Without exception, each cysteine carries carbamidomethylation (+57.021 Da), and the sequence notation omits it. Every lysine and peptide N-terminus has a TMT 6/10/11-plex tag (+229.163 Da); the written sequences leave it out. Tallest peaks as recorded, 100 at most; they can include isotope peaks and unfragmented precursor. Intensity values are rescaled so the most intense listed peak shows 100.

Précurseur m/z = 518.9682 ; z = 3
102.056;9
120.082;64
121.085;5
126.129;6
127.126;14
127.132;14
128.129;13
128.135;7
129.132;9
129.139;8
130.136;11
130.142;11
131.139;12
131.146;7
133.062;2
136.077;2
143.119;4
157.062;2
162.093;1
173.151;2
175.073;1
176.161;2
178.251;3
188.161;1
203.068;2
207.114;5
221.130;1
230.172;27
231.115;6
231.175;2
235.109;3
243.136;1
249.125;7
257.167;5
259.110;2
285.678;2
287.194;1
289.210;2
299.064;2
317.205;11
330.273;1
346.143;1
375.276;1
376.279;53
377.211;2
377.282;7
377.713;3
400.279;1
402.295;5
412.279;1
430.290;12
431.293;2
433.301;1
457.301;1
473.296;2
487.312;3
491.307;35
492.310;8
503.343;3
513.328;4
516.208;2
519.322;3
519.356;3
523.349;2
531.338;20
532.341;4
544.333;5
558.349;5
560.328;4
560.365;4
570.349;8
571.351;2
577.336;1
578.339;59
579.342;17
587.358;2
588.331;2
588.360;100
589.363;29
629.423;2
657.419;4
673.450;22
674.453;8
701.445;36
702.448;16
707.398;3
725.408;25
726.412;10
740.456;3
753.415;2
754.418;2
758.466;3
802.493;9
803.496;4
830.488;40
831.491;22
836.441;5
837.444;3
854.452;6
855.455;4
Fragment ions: 376.279 is y1 +K, 491.307 is y2 +D, 578.339 is y3 +S, 725.408 is y4 +F, 854.452 is y5 +E, 317.205 is b1 +S, 430.290 is b2 +L, 531.338 is b3 +T, 588.360 is b4 +G, 701.445 is b5 +I, 830.488 is b6 +E, 473.296 is y2-H2O, 560.328 is y3-H2O, 707.398 is y4-H2O, 836.441 is y5-H2O, 412.279 is b2-H2O, 513.328 is b3-H2O, 570.349 is b4-H2O, 289.210 is a1, 402.295 is a2, 503.343 is a3, 560.365 is a4, 673.450 is a5, 802.493 is a6, 175.073 is internal-SD-CO, 203.068 is internal-SD, 207.114 is internal-FS-CO, 235.109 is internal-FS, 243.136 is internal-IE, 102.056 is imm(E), 120.082 is imm(F), 230.172 is intact tag, 126.129 is tag reporter, 127.126 is tag reporter, 127.132 is tag reporter, 128.129 is tag reporter, 128.135 is tag reporter, 129.132 is tag reporter, 129.139 is tag reporter, 130.136 is tag reporter, 130.142 is tag reporter, 131.139 is tag reporter, 131.146 is tag reporter, 121.085 is imm(F) 13C, 231.175 is intact tag 13C, 377.282 is y1 13C, 431.293 is b2 13C, 492.310 is y2 13C, 532.341 is b3 13C, 571.351 is b4-H2O 13C, 579.342 is y3 13C, 589.363 is b4 13C, 674.453 is a5 13C, 702.448 is b5 13C, 726.412 is y4 13C, 803.496 is a6 13C, 831.491 is b6 13C, 837.444 is y5-H2O 13C, 855.455 is y5 13C
Proposed peptide: SLTGIEFSDK
Probability correct: 0.99
Competing matches: none close
Chemical formula: C64[13C]8H117N13[15N]2O22 | Explained intensity: 89% | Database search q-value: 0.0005 | Source protein: Sulfite reductase, dissimilatory-type beta subunit (Dhaf_0253, B8G0Q2) | Observed mass: 1553.883 Da

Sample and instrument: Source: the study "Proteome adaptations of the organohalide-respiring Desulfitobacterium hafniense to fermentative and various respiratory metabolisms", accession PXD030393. Source organism: Desulfitobacterium hafniense DCB-2. The sample: strain: DCB-2; material: cells; extract: OFF-Gel peptide fraction; fraction: 02. Peptides were produced with trypsin as the protease. Instrument used: Orbitrap Fusion Lumos. Fragmentation used: HCD.